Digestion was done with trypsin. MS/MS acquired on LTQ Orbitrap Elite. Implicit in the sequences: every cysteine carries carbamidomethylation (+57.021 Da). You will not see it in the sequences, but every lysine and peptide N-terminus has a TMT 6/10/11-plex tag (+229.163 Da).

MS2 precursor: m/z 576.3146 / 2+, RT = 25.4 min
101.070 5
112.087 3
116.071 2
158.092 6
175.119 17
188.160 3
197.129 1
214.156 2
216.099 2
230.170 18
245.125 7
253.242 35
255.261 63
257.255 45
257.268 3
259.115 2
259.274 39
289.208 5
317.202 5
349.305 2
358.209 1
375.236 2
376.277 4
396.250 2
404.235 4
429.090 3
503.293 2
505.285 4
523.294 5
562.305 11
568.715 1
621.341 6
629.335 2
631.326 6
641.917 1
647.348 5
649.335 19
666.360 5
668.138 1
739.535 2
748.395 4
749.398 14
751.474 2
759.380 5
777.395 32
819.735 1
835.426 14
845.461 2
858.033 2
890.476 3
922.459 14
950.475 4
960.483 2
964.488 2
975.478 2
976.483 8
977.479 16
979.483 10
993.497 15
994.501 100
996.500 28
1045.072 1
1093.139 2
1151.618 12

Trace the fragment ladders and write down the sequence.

The precursor at m/z 576.3146, charge 2+, has a neutral mass of 1150.615 Da.

y series, C-terminal residue first, counted from water plus a proton (19.018):
y1 175.119: +156.101 = R
y3 375.236: +200.117 = tentatively L/I + S, or T + V, order unknown
y4 503.293: +128.057 = Q
y6 647.348: +144.055 = tentatively G + S, order unknown
y7 748.395: +101.047 = T
y8 835.426: +87.031 = S
Final y -> MH+: 316.20 = S with the terminal +229.16

The b-ion series, read from the N-terminus, with a start of 1.007 (one proton):
b1 317.202: +316.195 = S with the terminal +229.16
b2 404.235: +87.033 = S
b3 505.285: +101.050 = T
b4 562.305: +57.020 = G
b5 649.335: +87.030 = S
b6 777.395: +128.060 = Q
b7 890.476: +113.081 = L/I
The whole peptide (MH+ - H2O) lies 243.14 above the last b ion, matching tentatively R + S, order unknown

Joining the ladders at b 890.476 and y 175.119: 87.03 = S

Peptide match SSTGSQISR; calc. mass 1150.615 Da. These steps cannot tell L from I.

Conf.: 0.99
Fragment matches: [(101.070, "immonium Q"), (112.087, "immonium R-NH3"), (158.092, "y1-NH3"), (175.119, "y1"), (230.170, "tag ion"), (245.125, "y2-NH3"), (289.208, "a1"), (317.202, "b1"), (358.209, "y3-NH3"), (375.236, "y3"), (404.235, "b2"), (503.293, "y4"), (505.285, "b3"), (562.305, "b4"), (621.341, "a5"), (629.335, "y6-H2O"), (631.326, "b5-H2O"), (647.348, "y6"), (649.335, "b5"), (748.395, "y7"), (749.398, "a6"), (759.380, "b6-H2O"), (777.395, "b6"), (835.426, "y8"), (890.476, "b7"), (960.483, "b8-NH3"), (1151.618, "parent")]